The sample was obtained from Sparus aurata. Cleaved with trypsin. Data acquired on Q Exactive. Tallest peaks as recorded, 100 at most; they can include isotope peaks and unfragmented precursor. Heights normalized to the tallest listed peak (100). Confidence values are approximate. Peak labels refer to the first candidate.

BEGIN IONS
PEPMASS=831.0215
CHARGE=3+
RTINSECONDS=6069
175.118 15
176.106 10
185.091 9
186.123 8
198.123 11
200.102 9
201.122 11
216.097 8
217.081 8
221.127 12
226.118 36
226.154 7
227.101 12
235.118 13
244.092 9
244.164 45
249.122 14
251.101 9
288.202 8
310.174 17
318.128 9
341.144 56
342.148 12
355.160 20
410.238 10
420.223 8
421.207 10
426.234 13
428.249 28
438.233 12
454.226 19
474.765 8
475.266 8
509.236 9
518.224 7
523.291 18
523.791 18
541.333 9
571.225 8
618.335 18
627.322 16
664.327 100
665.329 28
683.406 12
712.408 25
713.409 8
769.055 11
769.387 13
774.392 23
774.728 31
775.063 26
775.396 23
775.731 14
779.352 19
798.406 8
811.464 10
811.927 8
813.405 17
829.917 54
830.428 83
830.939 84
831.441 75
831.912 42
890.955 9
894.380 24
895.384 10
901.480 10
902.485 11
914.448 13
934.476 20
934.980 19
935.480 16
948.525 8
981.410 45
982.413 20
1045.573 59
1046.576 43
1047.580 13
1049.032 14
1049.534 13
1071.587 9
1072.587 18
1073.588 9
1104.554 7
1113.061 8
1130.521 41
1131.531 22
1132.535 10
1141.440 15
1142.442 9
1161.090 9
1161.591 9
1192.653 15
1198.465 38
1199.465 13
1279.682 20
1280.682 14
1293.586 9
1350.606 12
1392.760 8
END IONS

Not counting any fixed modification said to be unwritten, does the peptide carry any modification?
Yes, namely carbamidomethylation on C13.

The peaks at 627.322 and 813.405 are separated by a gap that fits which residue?
It works out to 186.083, which fits tryptophan (W) (residue mass 186.079).

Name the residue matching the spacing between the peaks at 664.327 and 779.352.
The gap is 115.025, which matches aspartate (D), residue mass 115.027.

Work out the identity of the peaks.
310.174  y2 +YK
438.233  y3 +Q
664.327  y5 +PE
779.352  y6 +D
894.380  y7 +D
981.410  y8 +S
1141.440  y9 +C(cam)
571.225  y9(2+)
1198.465  y10 +G
249.122  b2 +FT
627.322  b6
813.405  b7 +W
914.448  b8 +T
1130.521  b10 +TD
1293.586  b11 +Y
1350.606  b12 +G
420.223  y3-18
421.207  y3-17
221.127  a2
318.128  TTD internal
355.160  PEQ internal
518.224  PEQY internal
665.329  y5+i
895.384  y7+i
982.413  y8+i
1131.531  b10+i
1132.535  b10+2i
1142.442  y9+i
1199.465  y10+i

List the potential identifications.
1) FTIGHAWTTDYGC(cam)SDDPEQYK (prob. 99%)

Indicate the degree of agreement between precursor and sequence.
Calculated m/z: 831.0217; error: -0.3 ppm.